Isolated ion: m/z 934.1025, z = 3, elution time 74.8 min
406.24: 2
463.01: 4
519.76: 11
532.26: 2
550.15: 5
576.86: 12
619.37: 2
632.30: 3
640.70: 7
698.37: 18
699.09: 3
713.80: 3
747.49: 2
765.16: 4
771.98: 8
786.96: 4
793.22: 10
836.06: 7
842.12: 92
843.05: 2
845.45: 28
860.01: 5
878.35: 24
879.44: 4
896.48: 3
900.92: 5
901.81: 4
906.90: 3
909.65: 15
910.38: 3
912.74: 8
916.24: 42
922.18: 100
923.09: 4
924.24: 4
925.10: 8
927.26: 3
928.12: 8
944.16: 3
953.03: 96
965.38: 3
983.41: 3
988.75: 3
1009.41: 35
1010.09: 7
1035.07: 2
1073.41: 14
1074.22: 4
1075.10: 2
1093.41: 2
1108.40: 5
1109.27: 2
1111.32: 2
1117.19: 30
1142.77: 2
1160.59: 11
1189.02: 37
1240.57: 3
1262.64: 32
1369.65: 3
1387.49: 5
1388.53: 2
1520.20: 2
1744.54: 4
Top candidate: EFFGSSQLSQFM[Oxidation]DQNNPLSELTHK - 0.99
Modifications: oxidation on M12; Calculated monoisotopic mass: 2799.2810 Da; Precursor error: +1.7 ppm; Intensity explained: 63%; Cleavages seen: 13 of 23; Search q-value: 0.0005; Species: Butyrivibrio fibrisolvens; Residues whose order the peaks leave open: E1-F2, D13-Q14, N16-K24
Labelled peaks: b3-18 406.24, y9^2 519.76, b5-18 550.15, y10^2 576.86, y12^2 698.37, y13^2 771.98, y21^3 793.22, y22^3 842.12, y14^2 845.45, b8-18 878.35, b8 896.48, y15^2 909.65, y16^2 953.03, b9-18 965.38, b9 983.41, y17^2 1009.41, b18-18^2 1035.07, y18^2 1073.41, b10-18 1093.41, b10 1111.32, y19^2 1117.19, y20^2 1160.59, y21^2 1189.02, b11-18 1240.57, y22^2 1262.64

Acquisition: The sample: medium: YCFA medium. Protein digestion was performed with trypsin. Tandem mass spectra were obtained by CID. The fragment scans are low resolution (about ±0.5 m/z).